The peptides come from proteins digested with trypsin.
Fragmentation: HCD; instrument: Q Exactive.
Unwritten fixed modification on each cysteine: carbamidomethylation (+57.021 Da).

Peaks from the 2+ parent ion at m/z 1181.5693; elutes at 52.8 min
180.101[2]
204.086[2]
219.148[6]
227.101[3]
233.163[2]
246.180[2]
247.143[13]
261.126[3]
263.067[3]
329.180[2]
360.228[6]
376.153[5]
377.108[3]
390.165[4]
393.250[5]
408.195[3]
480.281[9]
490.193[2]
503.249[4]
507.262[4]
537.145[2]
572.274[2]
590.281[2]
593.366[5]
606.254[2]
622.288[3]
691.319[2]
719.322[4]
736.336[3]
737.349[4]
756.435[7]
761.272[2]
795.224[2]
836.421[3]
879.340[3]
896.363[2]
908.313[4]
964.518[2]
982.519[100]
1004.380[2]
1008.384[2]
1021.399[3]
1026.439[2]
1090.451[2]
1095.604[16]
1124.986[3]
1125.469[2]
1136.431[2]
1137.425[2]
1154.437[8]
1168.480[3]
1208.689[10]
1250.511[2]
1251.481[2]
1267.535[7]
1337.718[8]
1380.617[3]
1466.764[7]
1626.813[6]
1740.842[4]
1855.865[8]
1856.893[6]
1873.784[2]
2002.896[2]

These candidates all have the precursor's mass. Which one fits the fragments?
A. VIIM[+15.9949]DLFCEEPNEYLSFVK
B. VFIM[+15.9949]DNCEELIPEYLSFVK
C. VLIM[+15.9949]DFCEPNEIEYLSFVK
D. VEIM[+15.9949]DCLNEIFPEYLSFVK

Pick B, VFIM[+15.9949]DNCEELIPEYLSFVK. Matched b and y fragment ions: 5 for A, 23 for B, 5 for C and 7 for D.

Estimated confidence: 99%
Annotated peaks: 219.15 = a2; 227.10 = internal-PE; 246.18 = y2; 247.14 = b2; 261.13 = internal-IM[+15.9949]; 263.07 = internal-M[+15.9949]D; 360.23 = b3; 376.15 = internal-IM[+15.9949]D; 390.17 = internal-PEY; 393.25 = y3; 408.20 = internal-FIM[+15.9949]; 480.28 = y4; 490.19 = internal-IM[+15.9949]DN; 503.25 = internal-IPEY; 507.26 = b4; 537.15 = internal-M[+15.9949]DNC; 590.28 = internal-PEYLS; 593.37 = y5; 622.29 = b5; 736.34 = b6; 737.35 = internal-PEYLSF; 756.44 = y6; 879.34 = b7-NH3; 896.36 = b7; 964.52 = y8-H2O; 982.52 = y8; 1008.38 = b8-NH3; 1090.45 = b9-CH4SO; 1095.60 = y9; 1136.43 = b9-H2O; 1137.43 = b9-NH3; 1154.44 = b9; 1208.69 = y10; 1250.51 = b10-NH3; 1267.54 = b10; 1337.72 = y11; 1380.62 = b11; 1466.76 = y12; 1626.81 = y13; 1740.84 = y14; 1855.87 = y15; 2002.90 = y16